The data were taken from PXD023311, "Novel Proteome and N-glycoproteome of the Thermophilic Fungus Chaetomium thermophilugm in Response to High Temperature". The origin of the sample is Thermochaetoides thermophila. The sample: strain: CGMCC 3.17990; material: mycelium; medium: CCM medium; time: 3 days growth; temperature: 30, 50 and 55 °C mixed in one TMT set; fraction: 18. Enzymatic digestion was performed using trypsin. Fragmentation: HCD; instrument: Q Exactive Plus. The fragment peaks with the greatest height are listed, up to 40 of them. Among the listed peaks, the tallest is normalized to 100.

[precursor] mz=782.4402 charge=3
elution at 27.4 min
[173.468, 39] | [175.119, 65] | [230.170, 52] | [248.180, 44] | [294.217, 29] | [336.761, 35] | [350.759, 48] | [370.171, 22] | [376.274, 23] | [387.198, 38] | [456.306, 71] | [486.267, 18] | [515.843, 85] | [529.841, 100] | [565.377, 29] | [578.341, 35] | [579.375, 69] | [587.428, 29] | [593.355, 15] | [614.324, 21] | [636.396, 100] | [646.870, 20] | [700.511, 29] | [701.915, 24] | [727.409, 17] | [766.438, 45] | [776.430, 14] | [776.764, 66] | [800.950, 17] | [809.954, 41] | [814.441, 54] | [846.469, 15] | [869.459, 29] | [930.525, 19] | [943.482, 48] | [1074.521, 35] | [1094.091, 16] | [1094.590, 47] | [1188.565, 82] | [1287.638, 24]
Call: [+229.1629]-K[+229.1629]IPNFVNMESLQVPDR, 99%
Mods: a TMT 6/10/11-plex tag on the N-terminus and a TMT 6/10/11-plex tag on K1
Formula: C99[13C]8H175N25[15N]2O29S
Monoisotopic mass: 2344.2979 Da
Bonds covered: 13 of 15
Organism: Chaetomium thermophilum
Observed mass: 2344.299 Da
Residues whose order the peaks leave open: P3-N4, P14-D15
Peak assignments: y1 175.119, whole tag 230.170, b1^2 294.217, b2^2 350.759, y3-17 370.171, y3 387.198, b4^2 456.306, y4 486.267, b5^2 529.841, b6^2 579.375, b1 587.428, y5 614.324, b7^2 636.396, b2 700.511, b8^2 701.915, y6 727.409, b9^2 766.438, precursor-18^3 776.430, precursor-17^3 776.764, b10-18^2 800.950, b10^2 809.954, y7 814.441, b12^2 930.525, y8 943.482, y9 1074.521, y10 1188.565, y11 1287.638